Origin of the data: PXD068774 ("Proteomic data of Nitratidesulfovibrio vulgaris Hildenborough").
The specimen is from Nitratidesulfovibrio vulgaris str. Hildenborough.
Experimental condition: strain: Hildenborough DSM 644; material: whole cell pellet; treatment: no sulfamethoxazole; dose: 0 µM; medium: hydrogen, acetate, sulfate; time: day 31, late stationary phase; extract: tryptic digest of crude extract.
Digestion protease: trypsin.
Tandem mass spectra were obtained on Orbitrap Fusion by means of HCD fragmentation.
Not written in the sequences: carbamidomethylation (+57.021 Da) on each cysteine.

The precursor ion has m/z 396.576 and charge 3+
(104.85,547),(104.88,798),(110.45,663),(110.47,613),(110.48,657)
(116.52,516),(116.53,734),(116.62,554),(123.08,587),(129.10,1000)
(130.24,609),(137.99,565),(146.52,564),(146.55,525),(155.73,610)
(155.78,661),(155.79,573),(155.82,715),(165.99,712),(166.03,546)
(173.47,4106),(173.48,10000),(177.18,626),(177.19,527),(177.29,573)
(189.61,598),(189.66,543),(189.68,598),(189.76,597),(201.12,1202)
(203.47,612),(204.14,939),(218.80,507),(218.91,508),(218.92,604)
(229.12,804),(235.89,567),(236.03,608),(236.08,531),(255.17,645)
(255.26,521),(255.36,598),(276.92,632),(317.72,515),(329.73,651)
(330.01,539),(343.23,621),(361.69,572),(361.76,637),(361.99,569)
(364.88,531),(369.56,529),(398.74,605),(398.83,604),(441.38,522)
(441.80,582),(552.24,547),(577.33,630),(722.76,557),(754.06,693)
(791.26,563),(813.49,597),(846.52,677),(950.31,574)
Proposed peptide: LDLLRPIYGK (0.90)
Mods: none
Chemical formula: C56H94N14O14
Matched intensity: 10%
Taxon: Nitratidesulfovibrio vulgaris
Neutral mass: 1186.706 Da
Order taken from the database: L1-D2, L4-R5, P6-Y8, G9-K10
Annotated peaks:
| m/z | ion |
|---|---|
| 129.10 | y1-H2O |
| 201.12 | a2 |
| 204.14 | y2 |
| 229.12 | b2 |
| 577.33 | y5 |
| 846.52 | y7 |